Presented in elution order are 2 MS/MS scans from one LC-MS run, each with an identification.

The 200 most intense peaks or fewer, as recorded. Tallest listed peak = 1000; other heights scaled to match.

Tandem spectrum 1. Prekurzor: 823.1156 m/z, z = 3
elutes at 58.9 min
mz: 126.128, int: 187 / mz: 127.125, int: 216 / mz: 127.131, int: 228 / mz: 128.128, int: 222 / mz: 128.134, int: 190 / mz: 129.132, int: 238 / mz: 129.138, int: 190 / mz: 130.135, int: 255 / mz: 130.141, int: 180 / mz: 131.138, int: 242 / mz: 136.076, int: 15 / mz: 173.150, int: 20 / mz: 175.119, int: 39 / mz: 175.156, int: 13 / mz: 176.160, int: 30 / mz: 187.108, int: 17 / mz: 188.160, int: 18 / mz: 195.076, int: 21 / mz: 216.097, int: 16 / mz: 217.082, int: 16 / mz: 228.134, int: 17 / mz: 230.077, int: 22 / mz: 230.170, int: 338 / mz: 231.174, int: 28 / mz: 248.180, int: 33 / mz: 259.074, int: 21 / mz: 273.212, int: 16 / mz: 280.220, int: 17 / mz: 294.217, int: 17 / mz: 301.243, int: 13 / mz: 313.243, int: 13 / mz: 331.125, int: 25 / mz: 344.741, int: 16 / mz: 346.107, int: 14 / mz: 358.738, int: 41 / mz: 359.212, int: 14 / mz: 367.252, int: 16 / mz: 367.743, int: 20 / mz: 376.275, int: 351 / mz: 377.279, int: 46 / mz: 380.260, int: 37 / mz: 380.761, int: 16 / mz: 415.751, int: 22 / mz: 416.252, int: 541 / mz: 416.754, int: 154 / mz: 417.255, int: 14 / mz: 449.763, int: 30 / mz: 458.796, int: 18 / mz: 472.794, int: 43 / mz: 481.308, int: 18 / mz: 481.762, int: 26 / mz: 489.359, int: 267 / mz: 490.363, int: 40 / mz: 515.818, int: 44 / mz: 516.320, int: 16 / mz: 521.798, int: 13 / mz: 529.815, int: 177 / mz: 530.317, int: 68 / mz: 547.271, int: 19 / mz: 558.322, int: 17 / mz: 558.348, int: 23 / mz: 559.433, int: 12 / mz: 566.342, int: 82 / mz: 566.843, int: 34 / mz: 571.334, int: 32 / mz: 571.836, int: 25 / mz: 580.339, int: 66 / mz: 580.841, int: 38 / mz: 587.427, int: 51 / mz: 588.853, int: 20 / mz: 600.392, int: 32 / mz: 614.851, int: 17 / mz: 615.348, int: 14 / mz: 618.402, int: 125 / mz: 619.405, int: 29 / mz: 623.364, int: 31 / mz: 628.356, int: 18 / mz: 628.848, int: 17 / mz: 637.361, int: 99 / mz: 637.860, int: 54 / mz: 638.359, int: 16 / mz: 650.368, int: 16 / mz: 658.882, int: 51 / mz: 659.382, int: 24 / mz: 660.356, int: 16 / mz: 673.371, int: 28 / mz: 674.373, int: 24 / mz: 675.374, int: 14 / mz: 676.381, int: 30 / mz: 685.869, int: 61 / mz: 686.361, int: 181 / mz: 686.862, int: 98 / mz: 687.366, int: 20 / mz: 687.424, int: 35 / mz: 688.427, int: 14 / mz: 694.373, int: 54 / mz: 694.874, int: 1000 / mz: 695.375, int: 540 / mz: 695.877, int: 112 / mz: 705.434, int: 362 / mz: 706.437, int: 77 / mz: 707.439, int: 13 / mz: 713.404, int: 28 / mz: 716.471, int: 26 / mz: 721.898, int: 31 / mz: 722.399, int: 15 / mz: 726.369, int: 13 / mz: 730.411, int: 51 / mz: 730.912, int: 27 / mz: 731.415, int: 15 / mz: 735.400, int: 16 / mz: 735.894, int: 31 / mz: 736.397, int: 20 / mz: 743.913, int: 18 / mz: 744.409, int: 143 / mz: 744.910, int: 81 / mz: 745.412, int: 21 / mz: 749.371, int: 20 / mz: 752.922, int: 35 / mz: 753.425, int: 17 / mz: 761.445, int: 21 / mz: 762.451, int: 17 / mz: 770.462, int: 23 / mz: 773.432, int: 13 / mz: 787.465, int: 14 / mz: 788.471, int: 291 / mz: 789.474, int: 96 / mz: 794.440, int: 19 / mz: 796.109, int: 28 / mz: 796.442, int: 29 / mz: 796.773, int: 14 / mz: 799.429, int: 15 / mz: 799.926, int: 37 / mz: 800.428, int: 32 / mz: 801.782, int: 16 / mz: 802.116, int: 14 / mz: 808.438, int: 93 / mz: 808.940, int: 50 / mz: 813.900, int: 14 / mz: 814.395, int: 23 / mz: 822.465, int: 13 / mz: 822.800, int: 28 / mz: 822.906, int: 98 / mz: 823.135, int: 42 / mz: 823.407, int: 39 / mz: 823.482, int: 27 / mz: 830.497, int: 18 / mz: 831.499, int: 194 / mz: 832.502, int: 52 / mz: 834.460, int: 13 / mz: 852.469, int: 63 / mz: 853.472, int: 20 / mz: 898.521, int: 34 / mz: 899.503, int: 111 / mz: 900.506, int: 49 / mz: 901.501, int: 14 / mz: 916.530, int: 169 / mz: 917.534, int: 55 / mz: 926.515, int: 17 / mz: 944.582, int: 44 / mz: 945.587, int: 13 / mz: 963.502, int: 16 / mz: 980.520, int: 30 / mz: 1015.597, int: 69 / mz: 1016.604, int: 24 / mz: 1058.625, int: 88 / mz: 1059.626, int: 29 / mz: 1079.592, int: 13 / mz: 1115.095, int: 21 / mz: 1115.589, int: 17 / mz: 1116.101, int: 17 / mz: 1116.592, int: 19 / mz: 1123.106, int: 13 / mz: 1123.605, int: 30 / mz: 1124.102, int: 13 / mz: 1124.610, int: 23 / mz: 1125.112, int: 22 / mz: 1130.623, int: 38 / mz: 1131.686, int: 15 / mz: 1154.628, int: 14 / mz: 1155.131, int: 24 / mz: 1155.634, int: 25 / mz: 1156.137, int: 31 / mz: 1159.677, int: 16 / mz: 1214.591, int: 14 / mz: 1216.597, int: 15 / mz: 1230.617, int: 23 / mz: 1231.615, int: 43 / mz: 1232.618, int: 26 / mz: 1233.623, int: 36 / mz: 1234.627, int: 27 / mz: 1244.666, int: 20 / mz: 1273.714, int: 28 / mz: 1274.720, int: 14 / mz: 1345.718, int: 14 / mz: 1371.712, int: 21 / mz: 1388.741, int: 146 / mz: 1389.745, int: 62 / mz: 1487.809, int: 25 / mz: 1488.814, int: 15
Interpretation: [+229.1629]-K[+229.1629]EDINTNDVQM[+15.9949]SELK[+229.1629]
Assignment confidence: 99%
Share of listed intensity explained: 79%
Labelled peaks: 126.128 [reporter], 127.125 [reporter], 127.131 [reporter], 128.128 [reporter], 128.134 [reporter], 129.132 [reporter], 129.138 [reporter], 130.135 [reporter], 130.141 [reporter], 131.138 [reporter], 216.097 [int(NT)], 217.082 [int(SE)], 228.134 [int(IN)], 230.077 [int(ND)], 230.170 [cleaved tag], 231.174 [cleaved tag isotope], 294.217 [b1++], 331.125 [int(TND)], 358.738 [b2++], 376.275 [y1+], 377.279 [y1+ isotope], 416.252 [b3++], 416.754 [b3++ isotope], 417.255 [b3++ 2nd isotope], 472.794 [b4++], 481.762 [y6-H2O++], 489.359 [y2+], 490.363 [y2+ isotope], 529.815 [b5++], 530.317 [b5++ isotope], 559.433 [a1+], 571.334 [b6-H2O++], 571.836 [b6-H2O++ isotope], 580.339 [b6++], 580.841 [b6++ isotope], 587.427 [b1+], 600.392 [y3-H2O+], 618.402 [y3+], 619.405 [y3+ isotope], 628.356 [b7-H2O++], 628.848 [b7-NH3++], 637.361 [b7++], 637.860 [b7++ isotope], 638.359 [b7++ 2nd isotope], 685.869 [b8-H2O++], 686.361 [b8-NH3++], 686.862 [b8-NH3++ isotope], 687.366 [b8-NH3++ 2nd isotope], 687.424 [y4-H2O+], 688.427 [y4-H2O+ isotope], 694.874 [b8++], 695.375 [b8++ isotope], 695.877 [b8++ 2nd isotope], 705.434 [y4+], 706.437 [y4+ isotope], 707.439 [y4+ 2nd isotope], 716.471 [b2+], 735.400 [b9-H2O++], 735.894 [b9-NH3++], 736.397 [b9-NH3++ isotope], 744.409 [b9++], 744.910 [b9++ isotope], 745.412 [b9++ 2nd isotope], 788.471 [y5-CH4SO+], 789.474 [y5-CH4SO+ isotope], 799.429 [b10-H2O++], 799.926 [b10-NH3++], 800.428 [b10-NH3++ isotope], 801.782 [precursor-CH4SO+++], 802.116 [precursor-CH4SO+++ isotope], 808.438 [b10++], 808.940 [b10++ isotope], 831.499 [b3+], 832.502 [b3+ isotope], 834.460 [y5-H2O+], 852.469 [y5+], 853.472 [y5+ isotope], 916.530 [y6-CH4SO+], 917.534 [y6-CH4SO+ isotope], 944.582 [b4+], 945.587 [b4+ isotope], 963.502 [y6-NH3+], 980.520 [y6+], 1015.597 [y7-CH4SO+], 1016.604 [y7-CH4SO+ isotope], 1058.625 [b5+], 1059.626 [b5+ isotope], 1079.592 [y7+], 1130.623 [y8-CH4SO+], 1159.677 [b6+], 1244.666 [y9-CH4SO+], 1273.714 [b7+], 1274.720 [b7+ isotope], 1345.718 [y10-CH4SO+], 1371.712 [b8-NH3+], 1388.741 [b8+], 1389.745 [b8+ isotope], 1487.809 [b9+], 1488.814 [b9+ isotope]

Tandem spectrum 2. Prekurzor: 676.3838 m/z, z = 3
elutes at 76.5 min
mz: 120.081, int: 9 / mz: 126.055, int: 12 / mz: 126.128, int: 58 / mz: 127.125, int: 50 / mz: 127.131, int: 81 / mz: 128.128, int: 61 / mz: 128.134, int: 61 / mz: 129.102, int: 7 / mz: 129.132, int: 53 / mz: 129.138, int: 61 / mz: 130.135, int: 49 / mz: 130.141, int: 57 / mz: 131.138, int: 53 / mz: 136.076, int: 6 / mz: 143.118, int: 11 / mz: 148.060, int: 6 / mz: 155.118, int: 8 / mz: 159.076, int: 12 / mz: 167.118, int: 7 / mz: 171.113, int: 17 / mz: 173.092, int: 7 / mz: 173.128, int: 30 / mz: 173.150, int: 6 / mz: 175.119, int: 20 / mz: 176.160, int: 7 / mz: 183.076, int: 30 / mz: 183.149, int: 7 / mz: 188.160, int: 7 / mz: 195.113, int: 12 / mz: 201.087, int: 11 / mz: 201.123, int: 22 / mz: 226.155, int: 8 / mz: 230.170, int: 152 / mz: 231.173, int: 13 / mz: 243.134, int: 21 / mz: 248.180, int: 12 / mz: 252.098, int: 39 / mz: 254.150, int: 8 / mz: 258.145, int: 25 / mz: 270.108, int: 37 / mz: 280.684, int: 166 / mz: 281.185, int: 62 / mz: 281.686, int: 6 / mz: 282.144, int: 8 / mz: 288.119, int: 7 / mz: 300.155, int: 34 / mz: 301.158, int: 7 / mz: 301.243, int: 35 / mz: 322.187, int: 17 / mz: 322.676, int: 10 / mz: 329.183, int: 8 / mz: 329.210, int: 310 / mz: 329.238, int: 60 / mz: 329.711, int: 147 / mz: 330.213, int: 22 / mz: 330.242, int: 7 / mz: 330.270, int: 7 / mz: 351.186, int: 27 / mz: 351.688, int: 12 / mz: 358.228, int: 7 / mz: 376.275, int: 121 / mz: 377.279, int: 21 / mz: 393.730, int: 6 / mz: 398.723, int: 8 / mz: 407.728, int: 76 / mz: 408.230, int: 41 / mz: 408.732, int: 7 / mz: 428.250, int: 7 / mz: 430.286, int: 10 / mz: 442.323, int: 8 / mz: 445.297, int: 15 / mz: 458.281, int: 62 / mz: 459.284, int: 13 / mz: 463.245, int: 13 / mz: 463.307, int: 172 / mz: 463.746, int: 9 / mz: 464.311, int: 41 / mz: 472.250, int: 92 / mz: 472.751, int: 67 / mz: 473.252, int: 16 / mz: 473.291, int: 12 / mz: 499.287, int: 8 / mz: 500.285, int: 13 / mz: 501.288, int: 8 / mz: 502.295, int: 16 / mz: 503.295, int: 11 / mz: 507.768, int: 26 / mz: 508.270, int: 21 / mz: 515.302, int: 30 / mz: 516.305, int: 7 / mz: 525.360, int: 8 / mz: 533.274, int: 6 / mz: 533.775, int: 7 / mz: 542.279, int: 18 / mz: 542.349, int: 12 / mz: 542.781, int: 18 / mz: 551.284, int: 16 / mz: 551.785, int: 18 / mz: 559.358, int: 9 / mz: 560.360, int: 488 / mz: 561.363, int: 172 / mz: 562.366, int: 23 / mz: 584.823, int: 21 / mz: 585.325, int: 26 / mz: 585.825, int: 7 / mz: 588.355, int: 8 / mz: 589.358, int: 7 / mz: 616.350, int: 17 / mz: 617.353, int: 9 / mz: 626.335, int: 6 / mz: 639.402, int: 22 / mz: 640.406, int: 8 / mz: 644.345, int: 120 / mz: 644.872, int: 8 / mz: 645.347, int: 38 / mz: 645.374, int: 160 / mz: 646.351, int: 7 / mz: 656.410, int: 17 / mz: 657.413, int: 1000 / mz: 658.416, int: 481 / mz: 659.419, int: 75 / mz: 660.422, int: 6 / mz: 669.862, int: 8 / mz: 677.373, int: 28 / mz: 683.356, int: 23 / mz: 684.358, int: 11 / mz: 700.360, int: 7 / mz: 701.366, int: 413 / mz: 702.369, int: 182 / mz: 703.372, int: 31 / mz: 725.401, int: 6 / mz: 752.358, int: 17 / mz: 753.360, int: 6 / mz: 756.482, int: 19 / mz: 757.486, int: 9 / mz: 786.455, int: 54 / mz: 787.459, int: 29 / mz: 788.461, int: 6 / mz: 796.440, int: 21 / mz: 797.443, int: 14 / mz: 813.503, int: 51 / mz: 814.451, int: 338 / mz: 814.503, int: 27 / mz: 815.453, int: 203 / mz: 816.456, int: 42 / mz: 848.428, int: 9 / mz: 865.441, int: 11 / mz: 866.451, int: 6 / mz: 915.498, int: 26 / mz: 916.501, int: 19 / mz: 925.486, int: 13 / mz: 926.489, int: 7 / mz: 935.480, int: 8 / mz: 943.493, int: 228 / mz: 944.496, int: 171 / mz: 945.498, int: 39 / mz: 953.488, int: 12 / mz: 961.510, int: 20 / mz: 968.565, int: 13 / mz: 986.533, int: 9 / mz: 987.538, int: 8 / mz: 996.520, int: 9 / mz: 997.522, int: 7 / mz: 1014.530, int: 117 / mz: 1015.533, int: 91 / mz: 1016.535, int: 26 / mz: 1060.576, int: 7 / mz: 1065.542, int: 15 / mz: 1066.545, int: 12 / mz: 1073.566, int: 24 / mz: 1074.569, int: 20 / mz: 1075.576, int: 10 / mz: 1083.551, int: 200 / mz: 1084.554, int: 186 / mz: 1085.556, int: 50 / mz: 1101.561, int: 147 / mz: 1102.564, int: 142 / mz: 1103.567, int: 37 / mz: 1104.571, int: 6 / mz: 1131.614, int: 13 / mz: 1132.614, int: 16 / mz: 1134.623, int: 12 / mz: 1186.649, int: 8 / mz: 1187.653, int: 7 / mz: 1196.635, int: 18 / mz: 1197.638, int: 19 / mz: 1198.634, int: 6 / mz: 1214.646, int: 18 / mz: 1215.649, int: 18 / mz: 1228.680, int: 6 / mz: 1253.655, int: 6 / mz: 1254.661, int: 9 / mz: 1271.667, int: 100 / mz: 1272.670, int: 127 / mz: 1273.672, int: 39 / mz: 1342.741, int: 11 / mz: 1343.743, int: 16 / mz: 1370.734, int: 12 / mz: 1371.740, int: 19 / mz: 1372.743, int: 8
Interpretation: [+229.1629]-VEGEGLEASIGVPPSK[+229.1629]
Assignment confidence: 99%
Share of listed intensity explained: 87%
Protein: Adipocyte plasma membrane-associated protein Hemomucin (Hmu, Q9VB46)
Organism: Drosophila melanogaster
Labelled peaks: 126.128 [reporter], 127.125 [reporter], 127.131 [reporter], 128.128 [reporter], 128.134 [reporter], 129.132 [reporter], 129.138 [reporter], 130.135 [reporter], 130.141 [reporter], 131.138 [reporter], 143.118 [int(GL-CO)], 159.076 [int(AS)], 167.118 [int(PP-CO)], 171.113 [int(GL)], 173.092 [int(EA-CO)], 173.128 [int(SI-CO)], 183.076 [int(EA-H2O)], 195.113 [int(PP)], 201.087 [int(EA)], 201.123 [int(SI)], 230.170 [cleaved tag], 231.173 [cleaved tag isotope], 243.134 [int(LE)], 254.150 [int(GVP)], 258.145 [int(SIG)], 270.108 [int(EAS-H2O)], 280.684 [y3++], 281.185 [y3++ isotope], 281.686 [y3++ 2nd isotope], 282.144 [int(PPS)], 288.119 [int(EAS)], 300.155 [int(EGL)], 301.158 [int(EGL) isotope], 301.243 [a1+], 329.183 [int(ASIG)], 329.210 [y4++], 329.238 [b1+], 329.711 [y4++ isotope], 330.213 [y4++ 2nd isotope], 330.242 [b1+ isotope], 376.275 [y1+], 377.279 [y1+ isotope], 430.286 [a2+], 445.297 [y2-H2O+], 458.281 [b2+], 459.284 [b2+ isotope], 463.307 [y2+], 464.311 [y2+ isotope], 515.302 [b3+], 516.305 [b3+ isotope], 542.349 [y3-H2O+], 560.360 [y3+], 561.363 [y3+ isotope], 562.366 [y3+ 2nd isotope], 616.350 [a4+], 617.353 [a4+ isotope], 626.335 [b4-H2O+], 639.402 [y4-H2O+], 640.406 [y4-H2O+ isotope], 644.345 [b4+], 645.347 [b4+ isotope], 646.351 [b4+ 2nd isotope], 657.413 [y4+], 658.416 [y4+ isotope], 659.419 [y4+ 2nd isotope], 660.422 [y4+ 3rd isotope], 683.356 [b5-H2O+], 684.358 [b5-H2O+ isotope], 701.366 [b5+], 702.369 [b5+ isotope], 703.372 [b5+ 2nd isotope], 756.482 [y5+], 757.486 [y5+ isotope], 786.455 [a6+], 787.459 [a6+ isotope], 788.461 [a6+ 2nd isotope], 796.440 [b6-H2O+], 797.443 [b6-H2O+ isotope], 813.503 [y6+], 814.451 [b6+], 814.503 [y6+ isotope], 815.453 [b6+ isotope], 816.456 [b6+ 2nd isotope], 915.498 [a7+], 916.501 [a7+ isotope], 925.486 [b7-H2O+], 926.489 [b7-H2O+ isotope], 943.493 [b7+], 944.496 [b7+ isotope], 945.498 [b7+ 2nd isotope], 986.533 [a8+], 987.538 [a8+ isotope], 996.520 [b8-H2O+], 997.522 [b8-H2O+ isotope], 1014.530 [b8+], 1015.533 [b8+ isotope], 1016.535 [b8+ 2nd isotope], 1073.566 [a9+], 1074.569 [a9+ isotope], 1075.576 [a9+ 2nd isotope], 1083.551 [b9-H2O+], 1084.554 [b9-H2O+ isotope], 1085.556 [b9-H2O+ 2nd isotope], 1101.561 [b9+], 1102.564 [b9+ isotope], 1103.567 [b9+ 2nd isotope], 1104.571 [b9+ 3rd isotope], 1186.649 [a10+], 1187.653 [a10+ isotope], 1196.635 [b10-H2O+], 1197.638 [b10-H2O+ isotope], 1198.634 [b10-H2O+ 2nd isotope], 1214.646 [b10+], 1215.649 [b10+ isotope], 1253.655 [b11-H2O+], 1254.661 [b11-H2O+ isotope], 1271.667 [b11+], 1272.670 [b11+ isotope], 1273.672 [b11+ 2nd isotope], 1342.741 [a12+], 1343.743 [a12+ isotope], 1370.734 [b12+], 1371.740 [b12+ isotope], 1372.743 [b12+ 2nd isotope]

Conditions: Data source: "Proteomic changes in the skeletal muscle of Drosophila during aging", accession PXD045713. The sample was obtained from Drosophila melanogaster. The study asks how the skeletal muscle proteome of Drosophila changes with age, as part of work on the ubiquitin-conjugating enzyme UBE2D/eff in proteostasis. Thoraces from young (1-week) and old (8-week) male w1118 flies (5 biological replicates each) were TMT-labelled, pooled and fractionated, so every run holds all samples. Proteins were digested with trypsin. Precursors were fragmented using HCD; instrument: Orbitrap Fusion.